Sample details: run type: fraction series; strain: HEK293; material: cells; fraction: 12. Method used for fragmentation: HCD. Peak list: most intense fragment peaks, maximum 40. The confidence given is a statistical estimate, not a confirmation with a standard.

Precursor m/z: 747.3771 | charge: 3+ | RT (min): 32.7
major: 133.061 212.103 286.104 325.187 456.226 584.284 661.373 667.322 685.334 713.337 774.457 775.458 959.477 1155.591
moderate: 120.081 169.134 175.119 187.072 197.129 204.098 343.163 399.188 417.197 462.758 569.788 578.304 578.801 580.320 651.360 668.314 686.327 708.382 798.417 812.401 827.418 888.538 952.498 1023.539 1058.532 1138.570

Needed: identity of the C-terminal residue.
The residue is asparagine (N).

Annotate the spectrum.
imm(F) = 120.081 | y1 = 133.061 | internal PV-CO = 169.134 | y2-NH3 = 187.072 | internal PV = 197.129 | y2 = 204.098 | b2 = 212.103 | b3 = 325.187 | b4 = 456.226 | y11-NH3++ = 569.788 | y11++ = 578.304 | y11++ 13C = 578.801 | internal PVFVH = 580.320 | b5 = 584.284 | internal PVFVHA = 651.360 | b6-H2O = 667.322 | b6-NH3 = 668.314 | b6 = 685.334 | y7 = 713.337 | b7 = 798.417 | y8 = 812.401 | y9 = 959.477 | y10 = 1058.532 | y11-NH3 = 1138.570 | y11 = 1155.591

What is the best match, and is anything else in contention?
PNLMQTLEGTPVFVHAGPFAN
Chance of being right: 0.99

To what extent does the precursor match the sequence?
The error is 0.0 ppm relative to the theoretical m/z of 747.3771.